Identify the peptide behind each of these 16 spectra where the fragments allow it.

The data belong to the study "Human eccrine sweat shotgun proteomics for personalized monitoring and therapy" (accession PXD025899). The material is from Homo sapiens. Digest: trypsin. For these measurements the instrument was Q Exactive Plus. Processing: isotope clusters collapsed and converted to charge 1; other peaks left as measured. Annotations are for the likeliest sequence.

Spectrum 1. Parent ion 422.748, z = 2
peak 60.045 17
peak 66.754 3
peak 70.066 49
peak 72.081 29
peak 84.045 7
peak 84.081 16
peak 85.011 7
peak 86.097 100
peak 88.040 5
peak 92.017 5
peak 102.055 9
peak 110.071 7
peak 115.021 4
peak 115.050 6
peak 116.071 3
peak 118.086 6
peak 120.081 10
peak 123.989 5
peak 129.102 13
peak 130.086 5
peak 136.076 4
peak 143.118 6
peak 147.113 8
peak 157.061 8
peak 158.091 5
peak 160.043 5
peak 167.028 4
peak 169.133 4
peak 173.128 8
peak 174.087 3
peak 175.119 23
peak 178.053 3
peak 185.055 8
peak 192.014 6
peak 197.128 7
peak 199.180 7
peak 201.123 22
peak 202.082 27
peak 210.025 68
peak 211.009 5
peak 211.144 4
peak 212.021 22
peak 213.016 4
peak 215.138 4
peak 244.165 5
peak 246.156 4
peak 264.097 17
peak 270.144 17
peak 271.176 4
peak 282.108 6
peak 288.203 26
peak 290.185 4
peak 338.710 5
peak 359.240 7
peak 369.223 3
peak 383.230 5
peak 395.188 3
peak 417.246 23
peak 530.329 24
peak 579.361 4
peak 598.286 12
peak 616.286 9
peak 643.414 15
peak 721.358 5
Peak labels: [(60.05, "a1"), (84.05, "imm. E-H2O"), (86.10, "imm. L/I"), (102.06, "imm. E"), (158.09, "y1-NH3"), (174.09, "a2"), (175.12, "y1"), (185.06, "b2-NH3"), (202.08, "b2"), (271.18, "y2-NH3"), (288.20, "y2"), (417.25, "y3"), (530.33, "y4"), (643.41, "y5")]
Suggested sequence: SNLLEIR
Confidence: confident, 98%
Molecular formula: C36H65N11O12
Specificity: one end was not made by the enzyme

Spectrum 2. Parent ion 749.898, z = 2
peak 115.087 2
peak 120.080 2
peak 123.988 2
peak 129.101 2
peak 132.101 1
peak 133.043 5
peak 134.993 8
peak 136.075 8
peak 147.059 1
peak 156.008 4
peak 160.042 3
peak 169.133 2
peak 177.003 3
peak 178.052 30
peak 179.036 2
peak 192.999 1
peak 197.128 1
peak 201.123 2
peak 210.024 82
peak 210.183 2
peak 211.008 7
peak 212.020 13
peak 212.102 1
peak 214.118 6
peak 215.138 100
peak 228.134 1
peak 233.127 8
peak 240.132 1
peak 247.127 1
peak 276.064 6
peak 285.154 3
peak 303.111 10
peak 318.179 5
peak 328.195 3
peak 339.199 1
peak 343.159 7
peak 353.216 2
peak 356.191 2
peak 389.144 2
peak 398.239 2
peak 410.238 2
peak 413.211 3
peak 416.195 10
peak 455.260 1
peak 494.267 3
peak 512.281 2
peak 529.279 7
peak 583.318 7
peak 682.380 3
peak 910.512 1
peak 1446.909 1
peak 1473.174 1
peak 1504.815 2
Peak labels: [(136.08, "imm. Y"), (197.13, "y2-H2O"), (214.12, "b3"), (215.14, "y2"), (228.13, "internal GVA"), (285.15, "b4"), (328.20, "a5"), (343.16, "internal LDN"), (356.19, "b5"), (413.21, "b6"), (494.27, "b7-H2O"), (512.28, "b7"), (583.32, "b8"), (682.38, "b9")]
Suggested sequence: GGVAAGVAVLDNPYPV
Confidence: confident, 99%
Molecular formula: C68H107N17O21
Specificity: one end was not made by the enzyme

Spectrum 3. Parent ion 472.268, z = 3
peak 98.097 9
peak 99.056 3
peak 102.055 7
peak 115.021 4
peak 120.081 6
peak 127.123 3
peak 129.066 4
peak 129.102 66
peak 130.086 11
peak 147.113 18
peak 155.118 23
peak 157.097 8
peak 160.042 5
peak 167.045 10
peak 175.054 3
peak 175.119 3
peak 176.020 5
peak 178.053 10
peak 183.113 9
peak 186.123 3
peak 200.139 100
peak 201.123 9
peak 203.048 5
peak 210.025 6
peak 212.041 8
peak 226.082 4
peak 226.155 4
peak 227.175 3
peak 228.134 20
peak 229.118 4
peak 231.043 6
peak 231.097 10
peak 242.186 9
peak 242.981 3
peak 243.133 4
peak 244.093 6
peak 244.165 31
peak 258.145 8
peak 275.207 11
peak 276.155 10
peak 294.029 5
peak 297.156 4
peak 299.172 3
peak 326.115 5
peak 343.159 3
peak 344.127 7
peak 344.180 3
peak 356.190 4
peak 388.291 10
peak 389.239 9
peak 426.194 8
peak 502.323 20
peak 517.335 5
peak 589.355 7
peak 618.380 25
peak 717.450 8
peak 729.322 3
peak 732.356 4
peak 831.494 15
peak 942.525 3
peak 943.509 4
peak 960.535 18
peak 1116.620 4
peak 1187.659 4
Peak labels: [(102.06, "imm. E"), (129.07, "internal AG"), (129.10, "y1-H2O"), (130.09, "y1-NH3"), (147.11, "y1"), (157.10, "internal GV"), (183.11, "internal VT-H2O"), (200.14, "a2"), (201.12, "internal VT"), (226.08, "internal EN-H2O"), (228.13, "b2"), (229.12, "internal VE"), (231.10, "internal TE"), (242.19, "internal LK"), (243.13, "internal EL"), (244.09, "internal EN"), (275.21, "y2"), (299.17, "b3"), (343.16, "internal VEN"), (344.18, "internal TEL"), (356.19, "b4"), (388.29, "y3"), (517.34, "y4"), (618.38, "y5"), (717.45, "y6"), (831.49, "y7"), (942.53, "y8-H2O"), (943.51, "y8-NH3"), (960.54, "y8"), (1116.62, "y10"), (1187.66, "y11")]
Suggested sequence: (cam)-GLAGVENVTELKK
Confidence: leaning, 70%

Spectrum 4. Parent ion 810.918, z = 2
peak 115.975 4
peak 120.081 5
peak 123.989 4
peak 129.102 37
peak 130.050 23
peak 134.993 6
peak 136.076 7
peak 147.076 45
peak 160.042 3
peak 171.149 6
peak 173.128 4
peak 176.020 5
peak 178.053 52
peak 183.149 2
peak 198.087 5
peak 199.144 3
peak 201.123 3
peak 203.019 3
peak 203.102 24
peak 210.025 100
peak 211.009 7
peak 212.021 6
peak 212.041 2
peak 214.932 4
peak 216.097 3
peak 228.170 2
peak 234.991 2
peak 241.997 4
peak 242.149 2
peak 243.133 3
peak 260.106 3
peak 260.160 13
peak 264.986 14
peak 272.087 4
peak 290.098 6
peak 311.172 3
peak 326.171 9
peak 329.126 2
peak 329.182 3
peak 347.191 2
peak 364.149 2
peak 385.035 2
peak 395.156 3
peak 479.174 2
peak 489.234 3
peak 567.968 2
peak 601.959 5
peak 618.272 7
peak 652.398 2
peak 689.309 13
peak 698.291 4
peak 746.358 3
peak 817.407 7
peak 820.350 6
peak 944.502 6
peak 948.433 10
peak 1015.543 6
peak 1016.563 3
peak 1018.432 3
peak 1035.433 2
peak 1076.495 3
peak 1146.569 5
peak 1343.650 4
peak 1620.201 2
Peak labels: [(130.05, "y1-NH3"), (136.08, "imm. Y"), (147.08, "y1"), (171.15, "a2"), (199.14, "b2"), (242.15, "y2-H2O"), (243.13, "y2-NH3"), (260.16, "y2"), (326.17, "internal PLD"), (329.18, "y3-H2O"), (347.19, "y3"), (364.15, "internal YEA"), (479.17, "internal DYEA"), (489.23, "internal PLDY"), (618.27, "internal PLDYE"), (652.40, "b6"), (689.31, "internal PLDYEA"), (944.50, "b8"), (1015.54, "b9"), (1146.57, "b10"), (1343.65, "b12-H2O")]
Suggested sequence: VVKPLDYEAMQSLQ
Confidence: confident, 99%
Molecular formula: C72H117N17O23S
Specificity: one end was not made by the enzyme

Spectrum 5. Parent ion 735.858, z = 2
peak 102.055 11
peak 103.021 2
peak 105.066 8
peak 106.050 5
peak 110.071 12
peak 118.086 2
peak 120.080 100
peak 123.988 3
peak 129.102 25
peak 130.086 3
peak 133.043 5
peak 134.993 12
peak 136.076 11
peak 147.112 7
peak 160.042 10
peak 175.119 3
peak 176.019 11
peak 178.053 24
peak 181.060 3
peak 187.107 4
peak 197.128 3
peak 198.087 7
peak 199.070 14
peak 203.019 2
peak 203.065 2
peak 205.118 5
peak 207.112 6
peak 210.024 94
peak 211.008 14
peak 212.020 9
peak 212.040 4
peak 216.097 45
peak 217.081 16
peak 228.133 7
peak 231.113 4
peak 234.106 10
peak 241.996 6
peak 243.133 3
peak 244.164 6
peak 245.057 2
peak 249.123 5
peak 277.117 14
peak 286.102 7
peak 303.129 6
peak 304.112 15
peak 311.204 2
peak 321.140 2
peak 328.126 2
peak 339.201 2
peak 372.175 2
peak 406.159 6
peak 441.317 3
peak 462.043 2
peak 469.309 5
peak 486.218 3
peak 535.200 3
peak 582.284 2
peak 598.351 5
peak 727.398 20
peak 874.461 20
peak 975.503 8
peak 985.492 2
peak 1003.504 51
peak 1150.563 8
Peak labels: [(102.06, "imm. E"), (106.05, "y1"), (120.08, "imm. F"), (216.10, "y2-H2O"), (217.08, "y2-NH3"), (228.13, "internal LN"), (234.11, "y2"), (243.13, "internal IE"), (249.12, "internal EF-CO"), (277.12, "internal EF"), (303.13, "y3-H2O"), (304.11, "y3-NH3"), (321.14, "y3"), (339.20, "b3-NH3"), (372.18, "internal IEE"), (406.16, "internal EEF"), (441.32, "a4"), (469.31, "b4"), (486.22, "internal NIEE"), (535.20, "internal EEFE"), (598.35, "b5"), (727.40, "b6"), (874.46, "b7"), (975.50, "a8"), (985.49, "b8-H2O"), (1003.50, "b8"), (1150.56, "b9")]
Suggested sequence: KLNIEEFEFSQS
Confidence: confident, 99%
Molecular formula: C66H99N15O23
Specificity: one end was not made by the enzyme

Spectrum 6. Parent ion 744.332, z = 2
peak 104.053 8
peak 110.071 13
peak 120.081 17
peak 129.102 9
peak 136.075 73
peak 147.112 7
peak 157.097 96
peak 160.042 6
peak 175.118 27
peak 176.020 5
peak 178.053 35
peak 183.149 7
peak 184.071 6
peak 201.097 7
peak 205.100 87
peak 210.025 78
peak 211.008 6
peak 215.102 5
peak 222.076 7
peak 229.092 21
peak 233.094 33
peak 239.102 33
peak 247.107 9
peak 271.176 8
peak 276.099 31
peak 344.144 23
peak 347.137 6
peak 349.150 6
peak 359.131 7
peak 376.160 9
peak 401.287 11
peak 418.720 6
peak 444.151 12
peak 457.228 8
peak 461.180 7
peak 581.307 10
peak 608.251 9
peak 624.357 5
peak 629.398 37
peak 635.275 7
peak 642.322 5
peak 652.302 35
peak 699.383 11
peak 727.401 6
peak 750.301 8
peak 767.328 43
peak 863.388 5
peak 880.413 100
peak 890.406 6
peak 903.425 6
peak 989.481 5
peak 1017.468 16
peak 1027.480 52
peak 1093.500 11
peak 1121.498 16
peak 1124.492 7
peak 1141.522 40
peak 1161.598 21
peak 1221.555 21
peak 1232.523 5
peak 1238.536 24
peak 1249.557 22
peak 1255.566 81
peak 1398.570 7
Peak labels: [(104.05, "imm. M"), (120.08, "imm. F"), (136.08, "imm. Y"), (201.10, "internal NN-CO"), (205.10, "a2"), (229.09, "internal NN"), (233.09, "b2"), (239.10, "y2"), (347.14, "b3"), (349.15, "y3-H2O"), (376.16, "internal NNF"), (444.15, "b4-NH3"), (461.18, "b4"), (608.25, "b5"), (635.28, "y5-NH3"), (652.30, "y5"), (750.30, "y6-NH3"), (767.33, "y6"), (863.39, "y7-NH3"), (880.41, "y7"), (1027.48, "y8"), (1093.50, "a9"), (1121.50, "b9"), (1124.49, "y9-NH3"), (1141.52, "y9"), (1221.56, "a10"), (1232.52, "b10-NH3"), (1238.54, "y10-NH3"), (1249.56, "b10"), (1255.57, "y10")]
Suggested sequence: TMNNFLDREQYG
Confidence: confident, 99%
Molecular formula: C63H94N18O22S
Specificity: one end was not made by the enzyme

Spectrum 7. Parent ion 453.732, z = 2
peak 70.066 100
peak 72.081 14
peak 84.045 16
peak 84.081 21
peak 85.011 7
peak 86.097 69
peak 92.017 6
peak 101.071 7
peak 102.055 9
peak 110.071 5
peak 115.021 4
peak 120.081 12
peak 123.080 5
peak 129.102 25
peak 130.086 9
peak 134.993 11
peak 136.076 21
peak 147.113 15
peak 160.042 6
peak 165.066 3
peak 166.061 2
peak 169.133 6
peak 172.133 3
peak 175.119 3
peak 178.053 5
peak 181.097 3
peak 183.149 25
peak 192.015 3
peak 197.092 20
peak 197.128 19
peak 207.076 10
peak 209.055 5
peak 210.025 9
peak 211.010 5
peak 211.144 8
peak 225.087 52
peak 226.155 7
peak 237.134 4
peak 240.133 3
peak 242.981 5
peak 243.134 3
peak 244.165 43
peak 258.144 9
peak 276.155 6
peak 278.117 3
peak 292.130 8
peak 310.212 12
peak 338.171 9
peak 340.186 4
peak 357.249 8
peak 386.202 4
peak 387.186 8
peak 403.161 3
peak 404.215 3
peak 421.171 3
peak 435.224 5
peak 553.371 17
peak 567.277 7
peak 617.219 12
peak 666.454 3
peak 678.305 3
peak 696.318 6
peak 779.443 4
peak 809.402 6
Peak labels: [(70.07, "imm. P"), (84.05, "imm. E-H2O"), (84.08, "imm. K-NH3"), (86.10, "imm. L/I"), (101.07, "imm. Q"), (102.06, "imm. E"), (129.10, "y1-H2O"), (130.09, "y1-NH3"), (136.08, "imm. Y"), (147.11, "y1"), (183.15, "a2"), (211.14, "b2"), (243.13, "internal LE"), (258.14, "y2-H2O"), (276.16, "y2"), (292.13, "internal YQ"), (340.19, "b3"), (386.20, "y3-H2O"), (387.19, "y3-NH3"), (403.16, "internal EYQ-H2O"), (404.22, "y3"), (421.17, "internal EYQ"), (567.28, "y4"), (678.31, "y5-H2O"), (696.32, "y5"), (809.40, "y6")]
Suggested sequence: PLEYQEK
Confidence: fairly confident, 95%
Molecular formula: C41H63N9O14
Specificity: one end was not made by the enzyme

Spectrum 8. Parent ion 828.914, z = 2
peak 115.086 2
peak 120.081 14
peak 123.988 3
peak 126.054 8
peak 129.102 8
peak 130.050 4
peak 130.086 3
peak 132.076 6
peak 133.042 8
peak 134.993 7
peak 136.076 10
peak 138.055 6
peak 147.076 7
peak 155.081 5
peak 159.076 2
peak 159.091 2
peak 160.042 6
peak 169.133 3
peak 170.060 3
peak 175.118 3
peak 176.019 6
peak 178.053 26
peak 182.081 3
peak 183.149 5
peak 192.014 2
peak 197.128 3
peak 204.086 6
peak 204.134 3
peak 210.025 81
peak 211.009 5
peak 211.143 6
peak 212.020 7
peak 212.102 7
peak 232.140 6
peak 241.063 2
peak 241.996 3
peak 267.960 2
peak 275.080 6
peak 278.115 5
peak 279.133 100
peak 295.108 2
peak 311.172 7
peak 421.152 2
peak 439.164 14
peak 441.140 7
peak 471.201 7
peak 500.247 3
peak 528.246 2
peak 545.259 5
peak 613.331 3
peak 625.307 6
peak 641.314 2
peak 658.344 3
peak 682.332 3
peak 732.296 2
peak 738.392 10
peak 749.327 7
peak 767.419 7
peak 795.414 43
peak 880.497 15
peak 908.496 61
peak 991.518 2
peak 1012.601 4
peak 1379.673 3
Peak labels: [(133.04, "imm. C(cam)"), (136.08, "imm. Y"), (155.08, "internal GP"), (169.13, "internal PV-CO"), (182.08, "y1"), (183.15, "internal IP-CO"), (197.13, "internal PV"), (211.14, "internal IP"), (212.10, "internal PN"), (275.08, "internal NC(cam)"), (278.12, "internal NY"), (279.13, "y2"), (311.17, "internal PVN"), (421.15, "y3-H2O"), (439.16, "y3"), (471.20, "internal PVNC(cam)"), (528.25, "b5-NH3"), (625.31, "internal PNYLH"), (732.30, "y6-NH3"), (738.39, "internal PNYLHI"), (749.33, "y6"), (767.42, "a7"), (795.41, "b7"), (880.50, "a8"), (908.50, "b8")]
Suggested sequence: LGPNYLHIPVNC(cam)PY
Confidence: fairly confident, 85%
Molecular formula: C77H113N19O20S
Specificity: one end was not made by the enzyme

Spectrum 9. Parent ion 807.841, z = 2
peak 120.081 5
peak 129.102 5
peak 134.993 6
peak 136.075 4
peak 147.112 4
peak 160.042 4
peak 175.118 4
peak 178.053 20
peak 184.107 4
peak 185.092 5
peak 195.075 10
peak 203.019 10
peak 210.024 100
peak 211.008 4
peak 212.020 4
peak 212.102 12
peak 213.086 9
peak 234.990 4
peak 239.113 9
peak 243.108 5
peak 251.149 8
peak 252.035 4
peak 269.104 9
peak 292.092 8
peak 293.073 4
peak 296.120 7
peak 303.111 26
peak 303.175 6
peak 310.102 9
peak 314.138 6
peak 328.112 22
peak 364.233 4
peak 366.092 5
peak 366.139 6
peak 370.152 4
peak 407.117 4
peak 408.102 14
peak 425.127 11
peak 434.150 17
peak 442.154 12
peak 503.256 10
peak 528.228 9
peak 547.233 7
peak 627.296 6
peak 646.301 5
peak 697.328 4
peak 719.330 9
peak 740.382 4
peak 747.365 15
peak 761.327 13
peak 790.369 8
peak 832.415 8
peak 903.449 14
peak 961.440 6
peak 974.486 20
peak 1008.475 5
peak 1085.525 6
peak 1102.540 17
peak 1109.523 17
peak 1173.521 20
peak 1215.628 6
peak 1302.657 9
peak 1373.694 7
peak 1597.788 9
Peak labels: [(184.11, "a2"), (195.08, "b2-NH3"), (212.10, "b2"), (239.11, "y2-CH4SO"), (303.11, "y2"), (310.10, "b3-NH3"), (328.11, "internal PDD"), (370.15, "y3-CH4SO"), (425.13, "b4-NH3"), (434.15, "y3"), (442.15, "b4"), (528.23, "internal PDTVD"), (547.23, "y4"), (627.30, "internal PDTVDV"), (646.30, "y5"), (697.33, "y6-CH4SO"), (761.33, "y6"), (961.44, "y8"), (1109.52, "y10-CH4SO"), (1173.52, "y10")]
Suggested sequence: NPDDPDTVDVIMHM(ox)
Confidence: fairly confident, 85%
Alternative assignments: NPDDPDTVDVIMH(ox)M (doubtful, 5%); NPDDPDTVDVIM(ox)HM (doubtful, 5%)
Positional isomers that this scan does not fully resolve.
Molecular formula: C66H103N17O26S2
Specificity: one end was not made by the enzyme

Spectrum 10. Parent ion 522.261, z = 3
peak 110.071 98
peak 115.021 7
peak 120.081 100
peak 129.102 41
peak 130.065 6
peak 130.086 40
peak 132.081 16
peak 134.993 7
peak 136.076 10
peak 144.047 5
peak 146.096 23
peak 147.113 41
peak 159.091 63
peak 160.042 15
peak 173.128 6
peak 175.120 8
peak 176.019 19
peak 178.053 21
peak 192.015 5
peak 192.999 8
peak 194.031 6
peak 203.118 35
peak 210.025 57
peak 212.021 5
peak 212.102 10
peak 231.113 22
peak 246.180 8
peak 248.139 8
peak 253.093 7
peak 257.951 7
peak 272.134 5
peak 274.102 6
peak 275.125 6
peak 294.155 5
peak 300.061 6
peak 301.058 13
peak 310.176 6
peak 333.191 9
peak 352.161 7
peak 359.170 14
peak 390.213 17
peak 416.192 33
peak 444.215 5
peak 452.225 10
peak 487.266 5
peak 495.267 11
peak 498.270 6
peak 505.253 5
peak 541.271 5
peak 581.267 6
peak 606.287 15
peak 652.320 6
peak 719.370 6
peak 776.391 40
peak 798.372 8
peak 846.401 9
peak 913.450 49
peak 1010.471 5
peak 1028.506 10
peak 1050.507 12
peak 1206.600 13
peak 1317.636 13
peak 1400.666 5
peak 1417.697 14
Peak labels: [(110.07, "imm. H"), (120.08, "imm. F"), (129.10, "y1-H2O"), (130.09, "y1-NH3"), (146.10, "a1"), (147.11, "y1"), (159.09, "imm. W"), (203.12, "a2"), (231.11, "b2"), (274.10, "internal SEG"), (275.13, "internal HH"), (294.16, "internal GVH"), (333.19, "y2"), (359.17, "b3"), (390.21, "y3"), (416.19, "b4"), (606.29, "y5"), (652.32, "b6"), (719.37, "y6"), (776.39, "y7"), (846.40, "b8"), (913.45, "y8"), (1028.51, "b10-H2O"), (1050.51, "y9"), (1206.60, "y11"), (1317.64, "y12-NH3")]
Suggested sequence: (+26)-FGQGVHHGLSEGWK
Confidence: fairly confident, 90%

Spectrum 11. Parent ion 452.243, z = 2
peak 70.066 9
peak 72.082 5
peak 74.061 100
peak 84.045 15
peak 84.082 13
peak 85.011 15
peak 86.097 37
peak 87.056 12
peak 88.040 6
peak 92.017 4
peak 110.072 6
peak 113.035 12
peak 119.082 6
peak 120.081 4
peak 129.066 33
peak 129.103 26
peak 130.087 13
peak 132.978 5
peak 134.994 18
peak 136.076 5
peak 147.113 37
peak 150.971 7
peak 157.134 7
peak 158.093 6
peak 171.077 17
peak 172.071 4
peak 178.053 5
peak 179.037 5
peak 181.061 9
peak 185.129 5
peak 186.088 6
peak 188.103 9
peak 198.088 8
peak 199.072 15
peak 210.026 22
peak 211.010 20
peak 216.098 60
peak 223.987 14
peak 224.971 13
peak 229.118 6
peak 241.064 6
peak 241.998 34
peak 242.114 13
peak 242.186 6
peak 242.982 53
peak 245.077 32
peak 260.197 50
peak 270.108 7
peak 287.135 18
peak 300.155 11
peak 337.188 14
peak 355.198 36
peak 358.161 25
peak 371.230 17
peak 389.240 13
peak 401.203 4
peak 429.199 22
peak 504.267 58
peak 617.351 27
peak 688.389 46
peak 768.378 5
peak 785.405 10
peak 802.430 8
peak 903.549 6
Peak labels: [(74.06, "a1"), (84.05, "imm. E-H2O"), (84.08, "imm. K-NH3"), (86.10, "imm. L/I"), (87.06, "imm. N"), (88.04, "imm. D"), (129.10, "y1-H2O"), (130.09, "y1-NH3"), (147.11, "y1"), (157.13, "internal AI-CO"), (158.09, "internal NA-CO"), (185.13, "internal AI"), (186.09, "internal NA"), (188.10, "a2"), (198.09, "b2-H2O"), (199.07, "b2-NH3"), (216.10, "b2"), (229.12, "internal ID"), (242.19, "y2-H2O"), (245.08, "internal DE"), (260.20, "y2"), (270.11, "b3-NH3"), (287.14, "b3"), (300.16, "internal AID"), (358.16, "internal IDE"), (371.23, "y3-H2O"), (389.24, "y3"), (429.20, "internal AIDE"), (504.27, "y4"), (617.35, "y5"), (688.39, "y6"), (785.41, "y7-NH3"), (802.43, "y7")]
Suggested sequence: TNAIDELK
Confidence: confident, 99%
Molecular formula: C38H66N10O15
Specificity: one end was not made by the enzyme

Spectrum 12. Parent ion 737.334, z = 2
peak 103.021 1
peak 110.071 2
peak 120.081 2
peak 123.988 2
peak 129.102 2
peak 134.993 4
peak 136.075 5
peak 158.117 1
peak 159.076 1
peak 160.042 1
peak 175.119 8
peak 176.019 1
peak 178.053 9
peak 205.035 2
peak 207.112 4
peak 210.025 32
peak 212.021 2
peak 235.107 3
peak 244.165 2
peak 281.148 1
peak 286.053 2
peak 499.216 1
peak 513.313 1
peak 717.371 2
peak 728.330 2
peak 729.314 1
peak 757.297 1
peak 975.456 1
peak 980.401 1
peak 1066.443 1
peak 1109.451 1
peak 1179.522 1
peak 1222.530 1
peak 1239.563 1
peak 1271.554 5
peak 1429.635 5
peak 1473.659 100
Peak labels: [(136.08, "imm. Y"), (175.12, "y1"), (207.11, "a2"), (235.11, "b2"), (499.22, "b4"), (717.37, "y6"), (728.33, "parent-H2O++"), (757.30, "b6"), (975.46, "y8"), (1109.45, "y9-NH3"), (1222.53, "y10-NH3"), (1239.56, "y10"), (1473.66, "parent")]
Suggested sequence: AYLEEEC(cam)PATLR, carrying a sodium ion in place of a proton (+21.982 Da) at an undetermined site
Confidence: tentative, 40%

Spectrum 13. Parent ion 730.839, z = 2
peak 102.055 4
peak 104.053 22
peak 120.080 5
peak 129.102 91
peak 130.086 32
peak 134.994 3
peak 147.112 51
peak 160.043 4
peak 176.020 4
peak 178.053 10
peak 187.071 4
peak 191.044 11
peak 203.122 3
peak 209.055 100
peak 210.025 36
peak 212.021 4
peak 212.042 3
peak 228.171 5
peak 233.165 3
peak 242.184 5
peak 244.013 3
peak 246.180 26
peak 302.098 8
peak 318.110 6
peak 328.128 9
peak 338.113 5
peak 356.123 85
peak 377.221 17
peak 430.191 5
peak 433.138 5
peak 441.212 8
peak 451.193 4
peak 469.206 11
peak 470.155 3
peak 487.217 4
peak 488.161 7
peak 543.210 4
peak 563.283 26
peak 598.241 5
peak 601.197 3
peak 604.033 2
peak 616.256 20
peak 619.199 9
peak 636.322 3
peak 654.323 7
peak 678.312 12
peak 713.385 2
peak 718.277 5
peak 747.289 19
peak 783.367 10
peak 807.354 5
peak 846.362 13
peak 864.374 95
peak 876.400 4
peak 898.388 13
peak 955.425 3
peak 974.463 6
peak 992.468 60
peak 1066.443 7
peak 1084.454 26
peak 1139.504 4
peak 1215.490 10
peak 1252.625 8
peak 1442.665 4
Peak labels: [(102.06, "imm. E"), (104.05, "imm. M"), (120.08, "imm. F"), (129.10, "y1-H2O"), (130.09, "y1-NH3"), (147.11, "y1"), (187.07, "internal GE"), (191.04, "b2-H2O"), (209.06, "b2"), (228.17, "y2-H2O"), (242.18, "internal LK"), (246.18, "y2"), (302.10, "internal GED"), (318.11, "internal GEM"), (328.13, "a3"), (338.11, "b3-H2O"), (356.12, "b3"), (377.22, "y3"), (430.19, "internal KGED"), (433.14, "internal DGEM"), (441.21, "a4"), (451.19, "b4-H2O"), (469.21, "b4"), (563.28, "y5"), (654.32, "b6"), (678.31, "y6"), (783.37, "b7"), (807.35, "y7"), (846.36, "y8-H2O"), (864.37, "y8"), (898.39, "b8"), (955.43, "b9"), (974.46, "y9-H2O"), (992.47, "y9"), (1066.44, "b10-H2O"), (1084.45, "b10"), (1215.49, "b11"), (1252.63, "y11")]
Suggested sequence: EGFLKGEDGEMVK with a sodium ion in place of a proton (+21.982 Da); the site is not settled
Confidence: fairly confident, 90%

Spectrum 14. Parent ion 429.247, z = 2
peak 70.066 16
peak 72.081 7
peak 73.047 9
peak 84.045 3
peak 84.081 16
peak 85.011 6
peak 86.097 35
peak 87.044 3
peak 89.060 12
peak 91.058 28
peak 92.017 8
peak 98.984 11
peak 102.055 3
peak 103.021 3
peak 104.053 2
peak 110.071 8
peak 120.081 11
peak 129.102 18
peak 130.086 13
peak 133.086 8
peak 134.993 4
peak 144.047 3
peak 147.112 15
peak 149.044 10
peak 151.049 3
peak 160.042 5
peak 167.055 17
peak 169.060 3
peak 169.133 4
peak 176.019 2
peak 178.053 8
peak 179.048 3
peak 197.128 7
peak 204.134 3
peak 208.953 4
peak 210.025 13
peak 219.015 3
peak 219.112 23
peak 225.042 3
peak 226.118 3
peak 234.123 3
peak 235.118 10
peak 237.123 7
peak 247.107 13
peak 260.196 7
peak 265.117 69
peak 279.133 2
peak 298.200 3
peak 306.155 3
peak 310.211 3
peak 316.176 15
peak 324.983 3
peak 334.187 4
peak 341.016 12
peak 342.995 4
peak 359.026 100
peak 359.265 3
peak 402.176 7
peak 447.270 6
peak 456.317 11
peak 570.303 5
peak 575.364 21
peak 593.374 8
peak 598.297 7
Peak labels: [(70.07, "imm. P"), (72.08, "imm. V"), (84.08, "imm. K-NH3"), (86.10, "imm. L/I"), (110.07, "imm. H"), (129.10, "y1-H2O"), (130.09, "y1-NH3"), (147.11, "y1"), (237.12, "a2"), (247.11, "b2-H2O"), (260.20, "y2"), (265.12, "b2"), (310.21, "internal PVL"), (334.19, "internal HPV"), (359.27, "y3"), (402.18, "b3"), (447.27, "internal LHPV"), (456.32, "y4"), (570.30, "a5"), (593.37, "y5"), (598.30, "b5")]
Suggested sequence: ELHPVLK plus a sodium ion in place of a proton (+21.982 Da), site not determined
Confidence: fairly confident, 90%

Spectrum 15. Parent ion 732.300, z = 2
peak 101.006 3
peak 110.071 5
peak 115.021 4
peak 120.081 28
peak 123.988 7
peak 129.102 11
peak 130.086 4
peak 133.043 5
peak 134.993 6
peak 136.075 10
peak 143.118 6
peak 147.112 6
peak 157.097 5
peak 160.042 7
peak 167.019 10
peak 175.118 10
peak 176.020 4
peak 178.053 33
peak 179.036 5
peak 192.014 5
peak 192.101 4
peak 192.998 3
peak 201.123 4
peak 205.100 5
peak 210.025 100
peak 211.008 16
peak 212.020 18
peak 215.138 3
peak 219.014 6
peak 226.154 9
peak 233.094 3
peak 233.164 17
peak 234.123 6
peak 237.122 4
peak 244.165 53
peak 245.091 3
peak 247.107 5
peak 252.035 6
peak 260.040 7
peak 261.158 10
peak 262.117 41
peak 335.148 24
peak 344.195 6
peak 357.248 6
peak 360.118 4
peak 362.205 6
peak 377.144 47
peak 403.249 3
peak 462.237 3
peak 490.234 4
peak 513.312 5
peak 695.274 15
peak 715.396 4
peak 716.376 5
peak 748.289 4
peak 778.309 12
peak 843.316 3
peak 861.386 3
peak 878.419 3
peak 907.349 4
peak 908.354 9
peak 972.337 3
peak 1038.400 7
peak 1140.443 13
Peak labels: [(120.08, "imm. F"), (133.04, "imm. C(cam)"), (175.12, "y1"), (233.16, "a2"), (261.16, "b2"), (335.15, "y2"), (344.20, "b3-H2O"), (362.21, "b3"), (695.27, "y6"), (778.31, "y7-CH4SO"), (907.35, "y8-CH4SO")]
Suggested sequence: FLTMEM(ox)GSTDC(cam)R
Confidence: doubtful, 30%
Alternative assignments: FLTM(ox)EMGSTDC(cam)R (doubtful, 20%)
Positional isomers that this scan does not fully resolve.

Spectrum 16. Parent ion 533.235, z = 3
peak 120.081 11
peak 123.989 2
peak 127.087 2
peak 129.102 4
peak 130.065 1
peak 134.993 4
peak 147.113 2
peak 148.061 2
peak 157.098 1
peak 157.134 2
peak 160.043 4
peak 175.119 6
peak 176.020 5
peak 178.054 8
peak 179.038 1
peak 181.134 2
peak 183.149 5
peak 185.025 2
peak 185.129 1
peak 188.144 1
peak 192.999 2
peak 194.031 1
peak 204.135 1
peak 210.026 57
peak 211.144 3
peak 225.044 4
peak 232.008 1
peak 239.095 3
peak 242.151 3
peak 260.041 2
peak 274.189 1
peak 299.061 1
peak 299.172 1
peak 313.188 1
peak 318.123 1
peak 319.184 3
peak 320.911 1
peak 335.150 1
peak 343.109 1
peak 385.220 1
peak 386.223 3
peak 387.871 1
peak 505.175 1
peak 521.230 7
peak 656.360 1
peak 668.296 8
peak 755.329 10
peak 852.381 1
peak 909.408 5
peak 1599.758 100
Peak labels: [(120.08, "imm. F"), (175.12, "y1"), (318.12, "y2-NH3"), (335.15, "y2"), (505.18, "b4"), (521.23, "y3"), (668.30, "y4"), (755.33, "y5"), (852.38, "y6"), (909.41, "y7")]
Suggested sequence: TDQC(cam)ALGPSFWC(cam)R
Confidence: confident, 99%
Molecular formula: C68H100N20O21S2
Specificity: one end was not made by the enzyme